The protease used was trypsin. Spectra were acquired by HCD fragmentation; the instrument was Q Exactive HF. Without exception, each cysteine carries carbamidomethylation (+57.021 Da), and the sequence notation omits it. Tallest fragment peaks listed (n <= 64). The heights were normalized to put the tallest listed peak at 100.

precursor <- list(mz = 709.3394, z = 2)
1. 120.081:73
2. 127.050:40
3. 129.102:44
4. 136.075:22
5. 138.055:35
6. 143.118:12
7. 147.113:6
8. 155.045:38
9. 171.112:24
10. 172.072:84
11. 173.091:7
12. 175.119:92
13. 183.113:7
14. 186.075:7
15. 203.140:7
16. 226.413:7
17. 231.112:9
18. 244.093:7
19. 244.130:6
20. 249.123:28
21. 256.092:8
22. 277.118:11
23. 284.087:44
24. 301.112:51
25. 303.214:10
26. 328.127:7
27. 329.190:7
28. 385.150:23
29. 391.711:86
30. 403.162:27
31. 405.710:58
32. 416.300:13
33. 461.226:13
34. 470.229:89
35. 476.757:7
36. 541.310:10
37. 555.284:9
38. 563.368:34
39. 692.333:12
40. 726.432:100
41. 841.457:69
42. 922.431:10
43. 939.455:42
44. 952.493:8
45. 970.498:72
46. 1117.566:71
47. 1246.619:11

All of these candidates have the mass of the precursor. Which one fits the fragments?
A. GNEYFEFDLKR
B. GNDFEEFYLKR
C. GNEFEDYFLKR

Best fit: C
For the b and y ions, the match counts are 7 for A, 6 for B and 11 for C.

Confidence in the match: confident
Peak assignments:
* 175.119 = y1 +R
* 303.214 = y2 +K
* 416.300 = y3 +L
* 563.368 = y4 +F
* 726.432 = y5 +Y
* 841.457 = y6 +D
* 970.498 = y7 +E
* 1117.566 = y8 +F
* 1246.619 = y9 +E
* 172.072 = b2 +GN
* 301.112 = b3 +E
* 952.493 = y7-H2O
* 155.045 = b2-NH3
* 284.087 = b3-NH3
* 244.093 = internal NE
* 249.123 = internal EF-CO
* 277.118 = internal EF
* 120.081 = immonium F
* 136.075 = immonium Y